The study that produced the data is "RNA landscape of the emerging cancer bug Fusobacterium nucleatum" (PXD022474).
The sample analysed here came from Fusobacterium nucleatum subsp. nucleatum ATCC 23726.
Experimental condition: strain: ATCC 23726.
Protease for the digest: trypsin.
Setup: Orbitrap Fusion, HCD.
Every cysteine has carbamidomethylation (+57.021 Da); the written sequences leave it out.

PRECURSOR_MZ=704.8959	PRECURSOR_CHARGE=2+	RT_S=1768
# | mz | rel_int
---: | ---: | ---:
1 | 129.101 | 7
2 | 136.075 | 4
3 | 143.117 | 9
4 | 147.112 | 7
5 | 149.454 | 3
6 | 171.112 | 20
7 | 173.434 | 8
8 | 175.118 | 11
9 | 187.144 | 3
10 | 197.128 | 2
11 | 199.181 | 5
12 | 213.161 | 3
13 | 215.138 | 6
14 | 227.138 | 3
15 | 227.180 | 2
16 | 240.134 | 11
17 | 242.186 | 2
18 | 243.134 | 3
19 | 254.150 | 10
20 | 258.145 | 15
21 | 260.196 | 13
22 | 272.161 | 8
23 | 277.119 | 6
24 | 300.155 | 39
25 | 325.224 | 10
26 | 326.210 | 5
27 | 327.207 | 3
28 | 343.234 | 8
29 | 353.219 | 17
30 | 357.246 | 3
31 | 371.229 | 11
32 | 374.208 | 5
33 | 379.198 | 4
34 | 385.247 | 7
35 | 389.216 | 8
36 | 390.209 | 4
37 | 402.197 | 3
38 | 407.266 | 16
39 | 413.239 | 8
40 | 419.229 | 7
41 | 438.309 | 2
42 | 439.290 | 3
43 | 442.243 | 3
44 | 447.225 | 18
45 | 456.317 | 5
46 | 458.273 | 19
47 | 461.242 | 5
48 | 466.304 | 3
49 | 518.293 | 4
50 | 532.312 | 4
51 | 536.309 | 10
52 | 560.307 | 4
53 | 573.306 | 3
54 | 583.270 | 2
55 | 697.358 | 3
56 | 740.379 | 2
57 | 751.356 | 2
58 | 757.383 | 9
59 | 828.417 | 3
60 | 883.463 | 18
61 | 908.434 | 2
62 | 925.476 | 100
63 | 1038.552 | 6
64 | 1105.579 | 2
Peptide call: VGTLIPAPGVDVDR
How sure: confident
Alternative assignments: none found
Elemental formula: C62H105N17O20 | Precursor mass error: +3.6 ppm | From protein: Protein translocase subunit SecY (secY, D5RFA9) | Residues: 36-49 | Taxon: Fusobacterium nucleatum | Order not shown by the fragments: V1-T3, P8-D11, V12-D13
Matched peaks: 175.118 = y1 | 389.216 = y3 | 757.383 = y7 | 379.198 = y7^2+ | 828.417 = y8 | 925.476 = y9 | 1038.552 = y10 | 258.145 = b3 | 371.229 = b4 | 908.434 = y9-NH3 | 240.134 = b3-H2O | 353.219 = b4-H2O | 466.304 = b5-H2O | 129.101 = a2 | 343.234 = a4 | 254.150 = int. PGV | 272.161 = int. GTL | 385.247 = int. GTLI | 583.270 = int. PGVDVD